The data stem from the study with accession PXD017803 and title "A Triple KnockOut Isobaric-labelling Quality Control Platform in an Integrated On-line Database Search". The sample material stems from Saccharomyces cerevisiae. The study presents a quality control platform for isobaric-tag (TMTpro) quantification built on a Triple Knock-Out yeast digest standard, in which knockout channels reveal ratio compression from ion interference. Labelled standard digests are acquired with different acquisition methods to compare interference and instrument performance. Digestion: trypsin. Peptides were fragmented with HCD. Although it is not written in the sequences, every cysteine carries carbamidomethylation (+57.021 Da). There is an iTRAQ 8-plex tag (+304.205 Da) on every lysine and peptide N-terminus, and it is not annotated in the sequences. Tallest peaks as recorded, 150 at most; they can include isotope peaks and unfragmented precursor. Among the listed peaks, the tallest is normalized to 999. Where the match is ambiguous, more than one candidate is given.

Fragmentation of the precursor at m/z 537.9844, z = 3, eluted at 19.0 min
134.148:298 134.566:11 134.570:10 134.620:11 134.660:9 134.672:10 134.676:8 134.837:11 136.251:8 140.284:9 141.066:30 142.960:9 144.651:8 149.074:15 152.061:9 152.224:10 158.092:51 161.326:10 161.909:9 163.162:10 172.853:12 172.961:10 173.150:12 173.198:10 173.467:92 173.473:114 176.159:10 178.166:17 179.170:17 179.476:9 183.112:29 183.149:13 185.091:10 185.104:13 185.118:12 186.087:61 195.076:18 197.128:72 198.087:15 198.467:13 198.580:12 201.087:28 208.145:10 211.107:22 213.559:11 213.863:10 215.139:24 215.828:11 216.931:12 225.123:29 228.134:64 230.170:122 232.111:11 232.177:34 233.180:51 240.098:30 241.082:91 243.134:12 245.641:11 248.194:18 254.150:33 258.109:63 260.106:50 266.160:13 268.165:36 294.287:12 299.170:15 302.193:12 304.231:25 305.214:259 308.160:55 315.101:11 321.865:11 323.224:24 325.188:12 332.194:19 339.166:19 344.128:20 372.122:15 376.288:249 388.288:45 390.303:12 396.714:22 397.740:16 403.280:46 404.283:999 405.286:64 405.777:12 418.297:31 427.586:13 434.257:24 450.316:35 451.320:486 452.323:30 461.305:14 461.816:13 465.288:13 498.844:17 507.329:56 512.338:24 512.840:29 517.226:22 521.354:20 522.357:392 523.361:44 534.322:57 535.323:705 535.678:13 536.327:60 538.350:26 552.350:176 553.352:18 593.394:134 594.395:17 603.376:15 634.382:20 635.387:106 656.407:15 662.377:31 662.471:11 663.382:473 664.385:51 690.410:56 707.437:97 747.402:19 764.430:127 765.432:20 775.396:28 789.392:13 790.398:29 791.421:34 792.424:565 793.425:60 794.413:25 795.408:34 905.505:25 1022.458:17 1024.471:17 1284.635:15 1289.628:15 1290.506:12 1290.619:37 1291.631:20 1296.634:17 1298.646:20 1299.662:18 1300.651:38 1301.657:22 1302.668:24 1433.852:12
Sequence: VMQELNAAK
Confidence: 0.99
Mods: only the fixed ones | Monoisotopic mass: 1610.9275 Da | Matched intensity: 65% | Observed mass: 1610.931 Da | Order not fixed by the main ion series: none
Annotated peaks:
404.283: b1
535.323: b2
792.424: b4
451.320: y1
663.382: b3
522.357: y2
305.214: intact tag
376.288: a1
593.394: y3
764.430: a4
635.387: a3
707.437: y4
405.286: b1 isotope
228.134: int LN
258.109: int QE
186.087: int NA
536.327: b2 isotope
793.425: b4 isotope
690.410: y4-17
507.329: a2
664.385: b3 isotope
158.092: int NA-28
260.106: int MQ
523.361: y2 isotope
452.323: y1 isotope
240.098: int QE-18
225.123: int EL-18
775.396: b4-17
905.505: b5
215.139: int EL-28
765.432: a4 isotope
594.395: y3 isotope
299.170: int LNA
243.134: int EL
232.111: int MQ-28